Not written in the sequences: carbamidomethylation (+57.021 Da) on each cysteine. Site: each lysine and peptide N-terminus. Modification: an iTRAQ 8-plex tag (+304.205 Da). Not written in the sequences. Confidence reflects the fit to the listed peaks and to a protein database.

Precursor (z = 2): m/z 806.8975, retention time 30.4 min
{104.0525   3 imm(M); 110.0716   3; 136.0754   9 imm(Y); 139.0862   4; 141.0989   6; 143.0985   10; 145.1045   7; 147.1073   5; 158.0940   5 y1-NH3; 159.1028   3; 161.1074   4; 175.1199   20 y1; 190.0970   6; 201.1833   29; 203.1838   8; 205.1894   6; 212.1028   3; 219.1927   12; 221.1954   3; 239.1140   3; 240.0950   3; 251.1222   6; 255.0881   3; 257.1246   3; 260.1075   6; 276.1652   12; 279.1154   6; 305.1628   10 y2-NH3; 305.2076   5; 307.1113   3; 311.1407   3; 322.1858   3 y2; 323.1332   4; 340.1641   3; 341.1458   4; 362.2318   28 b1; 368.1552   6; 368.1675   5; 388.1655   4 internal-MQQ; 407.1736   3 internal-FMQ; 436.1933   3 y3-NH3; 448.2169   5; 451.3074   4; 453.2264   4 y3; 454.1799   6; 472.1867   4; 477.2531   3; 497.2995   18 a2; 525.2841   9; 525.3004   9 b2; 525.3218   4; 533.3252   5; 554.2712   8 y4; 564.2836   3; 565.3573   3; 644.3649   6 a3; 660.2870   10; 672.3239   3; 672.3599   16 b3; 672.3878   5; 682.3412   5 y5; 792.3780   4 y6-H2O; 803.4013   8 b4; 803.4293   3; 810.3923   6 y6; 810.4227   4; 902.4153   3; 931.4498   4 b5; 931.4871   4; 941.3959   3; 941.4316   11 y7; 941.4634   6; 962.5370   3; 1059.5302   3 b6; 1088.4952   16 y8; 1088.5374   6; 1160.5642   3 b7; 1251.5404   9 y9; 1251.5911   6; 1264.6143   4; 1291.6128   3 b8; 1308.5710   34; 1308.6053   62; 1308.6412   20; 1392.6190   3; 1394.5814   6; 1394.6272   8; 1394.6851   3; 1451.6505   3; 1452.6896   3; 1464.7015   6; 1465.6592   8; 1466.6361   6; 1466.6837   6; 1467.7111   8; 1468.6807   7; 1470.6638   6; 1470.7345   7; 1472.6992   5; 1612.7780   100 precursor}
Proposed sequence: GYFMQQTMFR (near certain)
Modifications: only the fixed ones | Chemical formula: C66[13C]7H109N18[15N]O18S2 | Theoretical neutral mass: 1611.7845 Da | Cleavages seen: 9 of 9 | Measured neutral mass: 1611.780 Da | Residues whose order the peaks leave open: none

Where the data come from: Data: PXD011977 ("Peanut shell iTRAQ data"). Sample species: Arachis hypogaea. The protease here was trypsin. Instrument for these spectra: TripleTOF 5600.